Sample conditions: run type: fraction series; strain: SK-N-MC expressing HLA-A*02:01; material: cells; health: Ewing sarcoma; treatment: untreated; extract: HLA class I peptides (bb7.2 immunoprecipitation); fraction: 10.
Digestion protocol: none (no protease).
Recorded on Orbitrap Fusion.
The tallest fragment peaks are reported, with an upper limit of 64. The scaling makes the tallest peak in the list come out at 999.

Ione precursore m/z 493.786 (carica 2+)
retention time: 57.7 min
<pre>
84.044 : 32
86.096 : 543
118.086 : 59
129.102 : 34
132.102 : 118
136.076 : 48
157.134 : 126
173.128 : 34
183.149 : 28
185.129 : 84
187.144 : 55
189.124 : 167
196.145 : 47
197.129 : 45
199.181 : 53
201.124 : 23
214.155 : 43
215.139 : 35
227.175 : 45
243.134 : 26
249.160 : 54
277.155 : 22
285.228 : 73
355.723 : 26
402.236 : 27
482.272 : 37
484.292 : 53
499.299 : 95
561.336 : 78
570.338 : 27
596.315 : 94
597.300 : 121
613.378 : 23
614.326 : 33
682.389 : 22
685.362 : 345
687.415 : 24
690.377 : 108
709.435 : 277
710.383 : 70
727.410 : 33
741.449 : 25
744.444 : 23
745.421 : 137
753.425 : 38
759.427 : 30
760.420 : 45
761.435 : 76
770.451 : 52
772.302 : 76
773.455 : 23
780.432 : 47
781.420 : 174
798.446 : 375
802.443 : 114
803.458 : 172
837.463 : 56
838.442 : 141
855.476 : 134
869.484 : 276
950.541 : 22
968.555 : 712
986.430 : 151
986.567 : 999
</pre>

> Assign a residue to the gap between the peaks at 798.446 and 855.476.
Subtraction gives 57.030, which matches the residue mass of glycine (G) (57.021).

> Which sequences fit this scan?
QLTRDLAGL (high, 99%)

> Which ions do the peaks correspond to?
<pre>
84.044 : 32 immonium Q-NH3
86.096 : 543 immonium L/I
118.086 : 59 ?
129.102 : 34 ?
132.102 : 118 y1
136.076 : 48 ?
157.134 : 126 ?
173.128 : 34 ?
183.149 : 28 ?
185.129 : 84 ?
187.144 : 55 ?
189.124 : 167 y2
196.145 : 47 ?
197.129 : 45 ?
199.181 : 53 ?
201.124 : 23 ?
214.155 : 43 a2
215.139 : 35 ?
227.175 : 45 ?
243.134 : 26 ?
249.160 : 54 ?
277.155 : 22 ?
285.228 : 73 ?
355.723 : 26 ?
402.236 : 27 ?
482.272 : 37 b4-NH3
484.292 : 53 ?
499.299 : 95 b4
561.336 : 78 ?
570.338 : 27 ?
596.315 : 94 b5-H2O
597.300 : 121 b5-NH3
613.378 : 23 ?
614.326 : 33 b5
682.389 : 22 ?
685.362 : 345 ?
687.415 : 24 ?
690.377 : 108 ?
709.435 : 277 ?
710.383 : 70 b6-NH3
727.410 : 33 b6
741.449 : 25 ?
744.444 : 23 ?
745.421 : 137 y7
753.425 : 38 ?
759.427 : 30 ?
760.420 : 45 ?
761.435 : 76 ?
770.451 : 52 a7
772.302 : 76 ?
773.455 : 23 ?
780.432 : 47 b7-H2O
781.420 : 174 b7-NH3
798.446 : 375 b7
802.443 : 114 ?
803.458 : 172 ?
837.463 : 56 b8-H2O
838.442 : 141 b8-NH3
855.476 : 134 b8
869.484 : 276 ?
950.541 : 22 ?
968.555 : 712 ?
986.430 : 151 ?
986.567 : 999 precursor
</pre>

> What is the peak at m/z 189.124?
m/z 189.124 represents y2, namely the last 2 residues (GL), charge 1+.

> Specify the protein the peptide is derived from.
CCAAT/enhancer-binding protein delta (CEBPD, P49716), residues 239 to 247.